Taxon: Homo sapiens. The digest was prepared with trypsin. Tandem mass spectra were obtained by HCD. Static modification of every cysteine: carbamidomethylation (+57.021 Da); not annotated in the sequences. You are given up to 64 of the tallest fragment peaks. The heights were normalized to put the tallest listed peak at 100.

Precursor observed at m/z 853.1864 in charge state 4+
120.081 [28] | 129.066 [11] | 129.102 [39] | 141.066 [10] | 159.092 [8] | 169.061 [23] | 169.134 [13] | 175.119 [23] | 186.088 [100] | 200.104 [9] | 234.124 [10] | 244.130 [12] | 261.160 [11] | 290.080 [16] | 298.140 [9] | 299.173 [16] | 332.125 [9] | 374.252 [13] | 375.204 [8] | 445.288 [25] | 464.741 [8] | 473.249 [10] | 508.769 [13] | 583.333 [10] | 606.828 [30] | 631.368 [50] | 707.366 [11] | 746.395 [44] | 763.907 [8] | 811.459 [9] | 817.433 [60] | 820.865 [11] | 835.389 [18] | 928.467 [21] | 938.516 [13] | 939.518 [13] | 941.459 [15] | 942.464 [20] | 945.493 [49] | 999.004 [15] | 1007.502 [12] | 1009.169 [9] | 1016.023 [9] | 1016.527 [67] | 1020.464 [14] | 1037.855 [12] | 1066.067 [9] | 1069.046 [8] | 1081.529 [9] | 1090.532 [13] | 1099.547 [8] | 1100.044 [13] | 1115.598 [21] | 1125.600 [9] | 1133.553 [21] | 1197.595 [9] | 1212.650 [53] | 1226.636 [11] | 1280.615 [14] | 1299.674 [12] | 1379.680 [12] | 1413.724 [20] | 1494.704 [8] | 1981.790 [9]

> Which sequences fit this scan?
GQLSDDEKFLFVDKNFINSPVAQADWAAKR (0.99)

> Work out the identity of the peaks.
120.08 → imm F
159.09 → imm W
169.06 → b2-NH3
175.12 → y1
186.09 → b2
200.10 → int. AQ
244.13 → int. DK
261.16 → int. FL
299.17 → b3
374.25 → y3
375.20 → int. NFI
445.29 → y4
473.25 → y8++
508.77 → y9++
606.83 → y11++
631.37 → y5
707.37 → y13++
746.40 → y6
763.91 → y14++
817.43 → y7
928.47 → y8-NH3
942.46 → b16++
945.49 → y8
999.00 → b17++
1016.02 → y18++
1016.53 → y9
1020.46 → b9
1037.86 → y27+++
1090.53 → b19-H2O++
1099.55 → b19++
1100.04 → b19++ isotope
1115.60 → y10
1133.55 → b10
1197.60 → b21++
1212.65 → y11
1280.62 → b11
1299.67 → y12
1379.68 → b12
1413.72 → y13
1494.70 → b13

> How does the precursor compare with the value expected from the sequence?
theoretical_mz=853.1848; error=+1.8 ppm.